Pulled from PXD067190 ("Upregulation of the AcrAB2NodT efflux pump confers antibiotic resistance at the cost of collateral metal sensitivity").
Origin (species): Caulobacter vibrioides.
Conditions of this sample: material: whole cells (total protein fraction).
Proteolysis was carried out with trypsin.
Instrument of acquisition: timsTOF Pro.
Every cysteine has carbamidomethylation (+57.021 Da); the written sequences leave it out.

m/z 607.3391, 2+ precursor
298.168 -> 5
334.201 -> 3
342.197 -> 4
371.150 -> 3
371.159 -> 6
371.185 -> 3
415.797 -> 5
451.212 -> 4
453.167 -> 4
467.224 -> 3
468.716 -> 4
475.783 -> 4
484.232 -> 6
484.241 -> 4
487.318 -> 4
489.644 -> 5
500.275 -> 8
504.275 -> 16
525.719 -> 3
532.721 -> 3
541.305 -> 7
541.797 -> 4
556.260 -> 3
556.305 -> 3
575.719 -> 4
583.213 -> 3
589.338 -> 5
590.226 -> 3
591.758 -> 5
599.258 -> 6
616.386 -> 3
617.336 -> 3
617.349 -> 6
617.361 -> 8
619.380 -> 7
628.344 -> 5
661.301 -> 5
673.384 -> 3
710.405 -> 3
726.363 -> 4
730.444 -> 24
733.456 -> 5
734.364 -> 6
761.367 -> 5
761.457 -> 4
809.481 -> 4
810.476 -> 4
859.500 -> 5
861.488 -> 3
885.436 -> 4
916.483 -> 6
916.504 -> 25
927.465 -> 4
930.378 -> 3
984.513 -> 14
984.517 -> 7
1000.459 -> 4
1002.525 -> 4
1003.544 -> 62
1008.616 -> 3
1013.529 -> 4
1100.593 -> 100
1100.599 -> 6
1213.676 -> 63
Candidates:
- LPSGEILVTER (0.99)
Formula: C53H92N14O18
Theoretical neutral mass: 1212.6714 Da
Matched intensity: 58%
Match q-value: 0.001
Source protein: Glucose/Sorbosone dehydrogenase domain-containing protein (CC_1507, Q9A857)
Position in protein: 80-90
Measured neutral mass: 1212.664 Da
Peaks accounted for:
- 504.275: y4
- 617.361: y5
- 730.444: y6
- 859.500: y7
- 916.504: y8
- 1003.544: y9
- 1100.593: y10
- 484.241: b5
- 710.405: b7
- 809.481: b8
- 541.797: y10-H2O++
- 1213.676: prec
- 371.159: int. PSGE